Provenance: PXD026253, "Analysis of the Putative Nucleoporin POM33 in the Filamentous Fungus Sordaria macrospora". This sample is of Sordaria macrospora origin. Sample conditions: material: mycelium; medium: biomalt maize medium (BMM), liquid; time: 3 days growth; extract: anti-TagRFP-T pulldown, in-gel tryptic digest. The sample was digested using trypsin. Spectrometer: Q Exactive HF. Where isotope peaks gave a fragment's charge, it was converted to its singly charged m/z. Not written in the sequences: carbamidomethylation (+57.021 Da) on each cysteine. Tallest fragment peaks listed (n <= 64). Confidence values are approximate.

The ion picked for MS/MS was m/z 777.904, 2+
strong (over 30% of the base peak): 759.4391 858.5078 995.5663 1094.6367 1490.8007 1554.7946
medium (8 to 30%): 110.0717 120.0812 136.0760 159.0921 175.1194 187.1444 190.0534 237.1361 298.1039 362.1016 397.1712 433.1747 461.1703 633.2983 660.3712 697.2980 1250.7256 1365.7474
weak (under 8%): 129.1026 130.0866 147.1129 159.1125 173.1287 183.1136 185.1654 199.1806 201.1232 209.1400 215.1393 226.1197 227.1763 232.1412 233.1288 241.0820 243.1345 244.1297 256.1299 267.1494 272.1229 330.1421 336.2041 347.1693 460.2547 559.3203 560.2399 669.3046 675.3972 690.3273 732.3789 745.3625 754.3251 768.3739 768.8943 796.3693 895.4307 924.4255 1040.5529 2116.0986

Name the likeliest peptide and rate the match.
  [Acetyl]-M[Oxidation]DGVVHVVTVLGDR: 99%

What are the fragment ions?
immonium H at 110.0717 | int(VT-CO) at 173.1287 | y1 at 175.1194 | int(VT-H2O) at 183.1136 | b1 at 190.0534 | int(VT) at 201.1232 | int(VH-CO) at 209.1400 | int(VH) at 237.1361 | b2-CH4SO at 241.0820 | int(DGV) at 272.1229 | b3-CH4SO at 298.1039 | y3-NH3 at 330.1421 | int(VVH) at 336.2041 | y3 at 347.1693 | b3 at 362.1016 | b4-CH4SO at 397.1712 | a4 at 433.1747 | y4 at 460.2547 | b4 at 461.1703 | y5 at 559.3203 | b5 at 560.2399 | b6-CH4SO at 633.2983 | y6 at 660.3712 | a6 at 669.3046 | b6 at 697.2980 | y7 at 759.4391 | a7 at 768.3739 | p-H2O++ at 768.8943 | b7 at 796.3693 | y8 at 858.5078 | b8 at 895.4307 | y9 at 995.5663 | y10 at 1094.6367 | y12 at 1250.7256 | y13 at 1365.7474 | p at 1554.7946

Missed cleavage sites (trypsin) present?
None present.

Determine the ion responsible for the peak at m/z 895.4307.
m/z 895.4307: b8, the first 8 residues (MDGVVHVV), charge 1+.

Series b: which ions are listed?
b1, b3, b4, b5, b6, b7 and b8.

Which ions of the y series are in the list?
y1, y3, y4, y5, y6, y7, y8, y9, y10, y12 and y13.